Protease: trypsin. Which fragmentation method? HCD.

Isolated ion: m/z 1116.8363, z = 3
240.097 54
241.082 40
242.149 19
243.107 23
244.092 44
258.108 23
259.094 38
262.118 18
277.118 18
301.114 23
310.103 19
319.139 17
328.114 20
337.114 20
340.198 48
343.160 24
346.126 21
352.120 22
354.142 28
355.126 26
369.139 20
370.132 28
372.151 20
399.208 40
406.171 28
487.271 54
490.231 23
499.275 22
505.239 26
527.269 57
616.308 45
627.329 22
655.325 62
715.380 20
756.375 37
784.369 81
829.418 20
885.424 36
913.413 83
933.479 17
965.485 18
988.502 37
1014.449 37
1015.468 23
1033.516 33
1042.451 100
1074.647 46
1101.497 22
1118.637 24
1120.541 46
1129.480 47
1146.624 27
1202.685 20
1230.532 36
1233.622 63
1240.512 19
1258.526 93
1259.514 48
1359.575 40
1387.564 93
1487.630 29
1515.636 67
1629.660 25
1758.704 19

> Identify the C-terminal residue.
Residue: histidine (H).

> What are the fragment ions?
340.198 y3; 487.271 y4; 616.308 y5; 715.380 y6; 829.418 y7; 1033.516 y9; 1120.541 y10; 1233.622 y11; 399.208 b4; 527.269 b5; 655.325 b6; 784.369 b7; 913.413 b8; 1042.451 b9; 1129.480 b10; 1258.526 b11; 1387.564 b12; 1515.636 b13; 1629.660 b14; 1758.704 b15; 1101.497 y20-18(2+); 1240.512 b11-18; 499.275 a5; 627.329 a6; 756.375 a7; 1230.532 a11; 1359.575 a12; 1487.630 a13; 240.097 internal QE-18; 241.082 internal EE-18; 243.107 internal QN; 244.092 internal NE; 258.108 internal QE; 259.094 internal EE; 262.118 internal FN; 277.118 internal EF; 301.114 internal NEG; 319.139 internal GFN; 328.114 internal EES-18; 343.160 internal NVE; 346.126 internal EES; 354.142 internal EQN-18; 372.151 internal EQN; 406.171 internal SGFN; 490.231 internal FNVE

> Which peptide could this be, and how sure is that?
RGGQQQEEESEEQNEGNSVLSGFNVEFLAH (confidence 99%)

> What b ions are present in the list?
b4, b5, b6, b7, b8, b9, b10, b11, b12, b13, b14 and b15.